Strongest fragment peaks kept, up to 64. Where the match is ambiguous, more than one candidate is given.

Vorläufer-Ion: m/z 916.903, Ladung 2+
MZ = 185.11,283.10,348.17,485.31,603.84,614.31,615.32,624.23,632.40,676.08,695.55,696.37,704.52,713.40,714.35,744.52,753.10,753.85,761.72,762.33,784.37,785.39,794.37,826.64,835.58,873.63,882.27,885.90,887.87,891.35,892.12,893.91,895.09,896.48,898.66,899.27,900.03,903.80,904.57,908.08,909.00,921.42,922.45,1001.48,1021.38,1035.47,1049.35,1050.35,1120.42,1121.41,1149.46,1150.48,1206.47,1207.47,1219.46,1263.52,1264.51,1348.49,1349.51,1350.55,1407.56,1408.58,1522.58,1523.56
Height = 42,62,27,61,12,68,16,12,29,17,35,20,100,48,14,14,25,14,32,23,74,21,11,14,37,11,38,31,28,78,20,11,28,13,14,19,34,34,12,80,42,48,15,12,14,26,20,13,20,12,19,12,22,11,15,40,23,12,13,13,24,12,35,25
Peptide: YFDGSGGNNHAVEHYR(+10), almost certain
Formula: C73[13C]6H107N21[15N]4O26
Calculated monoisotopic mass: 1831.7902 Da
Matched intensity: 66%
Bonds covered: 15 of 15
Source protein: Ubiquitin carboxyl-terminal hydrolase 5 (USP5, P45974)
Protein's organism: Homo sapiens
Residues whose order the peaks leave open: none
Explained peaks: 185.11: y1; 348.17: y2; 485.31: y3; 614.31: y4; 713.40: y5; 784.37: y6; 921.42: y7; 1035.47: y8; 1149.46: y9; 1206.47: y10; 603.84: y10^2+; 1263.52: y11; 632.40: y11^2+; 1350.55: y12; 676.08: y12^2+; 1407.56: y13; 704.52: y13^2+; 1522.58: y14; 761.72: y14^2+; 835.58: y15^2+; 1049.35: b10; 1120.42: b11; 1219.46: b12; 1348.49: b13; 283.10: a2; 1021.38: a10; 908.08: precursor-H2O^2+; 615.32: y4 isotope; 714.35: y5 isotope; 785.39: y6 isotope; 922.45: y7 isotope; 1050.35: b10 isotope; 1121.41: b11 isotope; 1150.48: y9 isotope; 1207.47: y10 isotope; 1264.51: y11 isotope; 1408.58: y13 isotope; 1523.56: y14 isotope

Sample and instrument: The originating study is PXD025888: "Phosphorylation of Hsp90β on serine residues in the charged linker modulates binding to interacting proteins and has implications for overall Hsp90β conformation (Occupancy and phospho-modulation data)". Derived from Homo sapiens. What were the spectra measured on? Orbitrap Fusion. Expect fragment mass errors of up to 0.5 m/z.